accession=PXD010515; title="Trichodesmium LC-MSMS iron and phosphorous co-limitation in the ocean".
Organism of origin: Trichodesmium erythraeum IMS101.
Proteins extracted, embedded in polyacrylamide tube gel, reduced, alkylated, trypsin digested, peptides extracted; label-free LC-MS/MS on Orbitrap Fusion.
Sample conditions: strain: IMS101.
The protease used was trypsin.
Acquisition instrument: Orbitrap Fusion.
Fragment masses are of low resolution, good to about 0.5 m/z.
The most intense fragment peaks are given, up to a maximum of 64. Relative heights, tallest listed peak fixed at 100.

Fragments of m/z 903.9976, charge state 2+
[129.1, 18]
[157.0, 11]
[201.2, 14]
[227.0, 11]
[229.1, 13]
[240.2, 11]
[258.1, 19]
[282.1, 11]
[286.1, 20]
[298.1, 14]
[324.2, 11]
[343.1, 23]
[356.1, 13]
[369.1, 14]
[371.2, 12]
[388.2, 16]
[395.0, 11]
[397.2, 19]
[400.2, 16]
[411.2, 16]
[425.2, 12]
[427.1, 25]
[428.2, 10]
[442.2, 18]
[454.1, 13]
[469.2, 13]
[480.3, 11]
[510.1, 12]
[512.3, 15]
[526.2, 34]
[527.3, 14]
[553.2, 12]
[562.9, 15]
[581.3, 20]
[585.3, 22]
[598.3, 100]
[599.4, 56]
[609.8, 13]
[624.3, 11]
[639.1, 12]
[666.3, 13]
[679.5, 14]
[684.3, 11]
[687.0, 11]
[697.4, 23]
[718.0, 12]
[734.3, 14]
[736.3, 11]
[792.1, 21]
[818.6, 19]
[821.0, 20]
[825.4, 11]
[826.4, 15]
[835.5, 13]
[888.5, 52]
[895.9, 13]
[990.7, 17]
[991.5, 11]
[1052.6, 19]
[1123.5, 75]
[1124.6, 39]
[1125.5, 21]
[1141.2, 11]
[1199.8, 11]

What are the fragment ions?
| m/z | ion |
|---|---|
| 598.3 | y5 |
| 1123.5 | y10 |
| 1124.6 | y10 isotope |
| 343.1 | b4 |
| 697.4 | y6 |
| 286.1 | b3 |
| 581.3 | y5-NH3 |
| 258.1 | a3 or y2-NH3 |
| 129.1 | y1-H2O |
| 442.2 | b5 |
| 388.2 | y3 |
| 826.4 | y7 |
| 679.5 | y6-H2O |
| 666.3 | b7-H2O |
| 553.2 | b6-H2O |
| 684.3 | b7 |

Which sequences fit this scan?
GDLGVELPAEEVPLLQK
P(correct): 99%

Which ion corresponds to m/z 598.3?
At m/z 598.3: y5, corresponding to the last 5 residues (PLLQK), charge 1+.

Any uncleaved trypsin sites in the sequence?
Zero.

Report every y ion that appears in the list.
y3, y5, y6, y7 and y10.